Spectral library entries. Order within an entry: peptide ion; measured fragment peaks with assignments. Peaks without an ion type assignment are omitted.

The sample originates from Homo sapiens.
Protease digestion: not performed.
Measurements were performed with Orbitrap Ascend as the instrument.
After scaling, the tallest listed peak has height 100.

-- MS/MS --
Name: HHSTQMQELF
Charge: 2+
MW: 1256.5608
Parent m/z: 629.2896
* 110.0714, 4.6 = imm(H)
* 120.0807, 9.3 = imm(F)
* 166.0865, 8.7 = y1
* 215.1396, 2.8 = int. EL-CO
* 243.1345, 4.0 = int. EL
* 258.1089, 4.2 = int. QE
* 275.1254, 10.0 = b2
* 279.1711, 6.5 = y2
* 287.1308, 2.6 = b5-H2O(2+)
* 389.1497, 2.6 = int. MQE
* 536.2750, 3.0 = y4
* 538.2411, 2.4 = b9-NH3(2+)
* 546.7481, 2.4 = b9(2+)
* 573.2556, 2.5 = b5-H2O
* 591.2639, 13.1 = b5
* 620.2891, 2.3 = parent-H2O(2+)
* 694.3053, 2.0 = a6
* 722.3040, 25.1 = b6
* 832.3517, 3.1 = b7-H2O
* 850.3635, 36.6 = b7
* 979.4048, 100.0 = b8
* 1092.4907, 6.0 = b9
Reliability: 0.99

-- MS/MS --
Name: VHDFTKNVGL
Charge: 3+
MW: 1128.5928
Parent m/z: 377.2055
* 110.0713, 54.4 = imm(H)
* 120.0808, 100.0 = imm(F)
* 132.1019, 29.7 = y1
* 189.1234, 16.1 = y2
* 209.1404, 17.0 = a2
* 237.1349, 71.2 = b2
* 253.0938, 20.8 = int. HD
* 352.1625, 37.2 = b3
* 471.2361, 6.5 = a4
* 499.2296, 10.7 = b4
* 530.3303, 10.9 = y5
* 582.2684, 14.6 = b5-H2O
* 600.2786, 19.0 = b5
* 728.3747, 21.6 = b6
* 824.4048, 18.6 = b7-H2O
* 842.4169, 24.3 = b7
Reliability: 0.99

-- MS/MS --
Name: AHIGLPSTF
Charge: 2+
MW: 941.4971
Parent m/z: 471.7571
* 110.0714, 12.4 = imm(H)
* 120.0810, 95.3 = imm(F)
* 166.0866, 58.8 = y1
* 181.1082, 8.0 = a2
* 209.1036, 51.7 = b2
* 249.1240, 19.8 = y2-H2O
* 267.1346, 27.2 = y2
* 322.1881, 27.9 = b3
* 379.2098, 38.0 = b4
* 464.2987, 33.6 = a5
* 492.2946, 100.0 = b5
Reliability: 0.99

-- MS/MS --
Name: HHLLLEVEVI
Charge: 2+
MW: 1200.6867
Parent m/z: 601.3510
* 132.1022, 6.2 = y1
* 231.1709, 9.5 = y2
* 275.1261, 8.9 = b2
* 501.2959, 10.5 = b4
* 614.3789, 10.6 = b5
* 743.4206, 56.3 = b6
* 842.4899, 50.0 = b7
* 971.5343, 100.0 = b8
Reliability: 0.99

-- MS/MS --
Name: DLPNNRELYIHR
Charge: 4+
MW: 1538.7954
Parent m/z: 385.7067
* 110.0712, 6.4 = imm(H)
* 136.0757, 32.3 = imm(Y)
* 158.0923, 2.6 = y1-NH3
* 175.1192, 16.7 = y1
* 201.1236, 57.4 = a2
* 229.1198, 2.2 = b2
* 312.1780, 10.2 = y2
* 425.2618, 12.0 = y3
* 588.3246, 10.5 = y4
* 611.2895, 2.4 = int. PNNRE
* 701.4123, 2.9 = y5
* 1100.5969, 14.1 = y8
* 1197.6112, 18.9 = y9-NH3
* 1214.6403, 100.0 = y9
* 1311.6913, 22.2 = y10
Reliability: 0.99

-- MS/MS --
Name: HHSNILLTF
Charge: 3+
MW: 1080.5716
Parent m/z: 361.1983
* 110.0712, 23.8 = imm(H)
* 120.0808, 100.0 = imm(F)
* 166.0864, 46.0 = y1
* 247.1302, 9.4 = a2
* 275.1254, 24.3 = b2
* 295.1469, 9.7 = b5(2+)
* 321.1306, 12.4 = int. HSN-H2O
* 339.1421, 17.3 = int. HSN
* 452.2264, 12.6 = int. HSNI
* 476.2012, 24.8 = b4
* 561.2900, 14.2 = a5
* 571.2748, 8.1 = b5-H2O
* 589.2845, 89.2 = b5
* 674.3741, 9.8 = a6
* 702.3679, 35.7 = b6
Reliability: 0.99